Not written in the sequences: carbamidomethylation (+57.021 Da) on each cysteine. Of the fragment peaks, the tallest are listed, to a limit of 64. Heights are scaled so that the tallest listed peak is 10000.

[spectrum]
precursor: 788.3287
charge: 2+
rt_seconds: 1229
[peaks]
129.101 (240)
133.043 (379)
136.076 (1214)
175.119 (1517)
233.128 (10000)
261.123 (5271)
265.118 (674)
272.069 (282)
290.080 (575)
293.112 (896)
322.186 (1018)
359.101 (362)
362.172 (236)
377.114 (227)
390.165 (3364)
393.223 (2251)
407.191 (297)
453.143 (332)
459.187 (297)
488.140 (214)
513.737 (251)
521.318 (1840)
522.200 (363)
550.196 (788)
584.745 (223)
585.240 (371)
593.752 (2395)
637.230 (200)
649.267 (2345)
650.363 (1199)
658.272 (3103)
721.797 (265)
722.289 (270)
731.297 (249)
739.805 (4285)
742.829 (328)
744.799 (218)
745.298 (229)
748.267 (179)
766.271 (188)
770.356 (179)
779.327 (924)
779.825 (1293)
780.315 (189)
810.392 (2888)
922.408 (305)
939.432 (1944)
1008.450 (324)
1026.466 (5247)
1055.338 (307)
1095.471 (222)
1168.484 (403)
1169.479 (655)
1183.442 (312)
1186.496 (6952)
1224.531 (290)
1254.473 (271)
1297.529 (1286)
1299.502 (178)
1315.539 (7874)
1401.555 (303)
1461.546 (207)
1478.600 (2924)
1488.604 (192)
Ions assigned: 175.119 (y1); 322.186 (y2); 393.223 (y3); 521.318 (y4); 650.363 (y5); 810.392 (y6); 939.432 (y7); 1026.466 (y8); 513.737 (y8^2); 1186.496 (y9); 593.752 (y9^2); 1315.539 (y10); 658.272 (y10^2); 1478.600 (y11); 739.805 (y11^2); 261.123 (b2); 390.165 (b3); 550.196 (b4); 637.230 (b5); 766.271 (b6); 1055.338 (b8); 1183.442 (b9); 1254.473 (b10); 1401.555 (b11); 922.408 (y7-NH3); 1008.450 (y8-H2O); 1168.484 (y9-H2O); 1169.479 (y9-NH3); 584.745 (y9-H2O^2); 585.240 (y9-NH3^2); 1297.529 (y10-H2O); 649.267 (y10-H2O^2); 731.297 (y11-NH3^2); 748.267 (b6-H2O); 233.128 (a2); 362.172 (a3); 522.200 (a4); 779.327 (precursor-H2O^2); 779.825 (precursor-NH3^2); 265.118 (YE-CO internal); 272.069 (EC-H2O internal); 290.080 (EC internal); 293.112 (YE internal); 359.101 (ECS-H2O internal); 377.114 (ECS internal); 453.143 (YEC internal); 133.043 (immonium C(cam)); 136.076 (immonium Y)
ID: PYECSECEKAFR
Conf.: very strong
Not ruled out: -
Precursor mass error: -4.1 ppm | Bond coverage: 11 of 11 | Order not shown by the fragments: none

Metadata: The sample: run type: standard. Fragmented using HCD. Material: synthetic peptides.